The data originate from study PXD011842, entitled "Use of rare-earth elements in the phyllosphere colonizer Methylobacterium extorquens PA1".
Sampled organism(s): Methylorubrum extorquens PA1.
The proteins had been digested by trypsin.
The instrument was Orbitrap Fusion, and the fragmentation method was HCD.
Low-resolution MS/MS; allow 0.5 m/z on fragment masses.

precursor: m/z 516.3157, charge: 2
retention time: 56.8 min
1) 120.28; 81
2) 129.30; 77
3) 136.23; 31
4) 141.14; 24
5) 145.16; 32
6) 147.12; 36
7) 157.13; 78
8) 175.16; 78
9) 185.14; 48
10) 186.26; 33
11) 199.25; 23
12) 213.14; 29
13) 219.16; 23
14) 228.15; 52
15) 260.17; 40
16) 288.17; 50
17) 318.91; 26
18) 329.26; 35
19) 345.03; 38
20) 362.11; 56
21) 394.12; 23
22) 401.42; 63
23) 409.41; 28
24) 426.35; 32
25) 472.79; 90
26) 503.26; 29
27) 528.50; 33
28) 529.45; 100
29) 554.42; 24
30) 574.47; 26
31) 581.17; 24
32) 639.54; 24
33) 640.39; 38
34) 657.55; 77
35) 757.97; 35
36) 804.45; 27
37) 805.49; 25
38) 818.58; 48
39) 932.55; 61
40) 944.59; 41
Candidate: VGAFQGVILK
Confidence: 0.99
PTMs: none
Molecular formula: C49H82N12O12
Matched intensity: 35%
Taxon: Methylorubrum extorquens
Stretches of unproven order: G6-I8
Peak identities: 120.28 imm F | 147.12 y1 | 157.13 b2 | 228.15 b3 | 260.17 y2 | 329.26 y6(2+) | 503.26 b5 | 529.45 y5 | 657.55 y6 | 804.45 y7 | 932.55 y9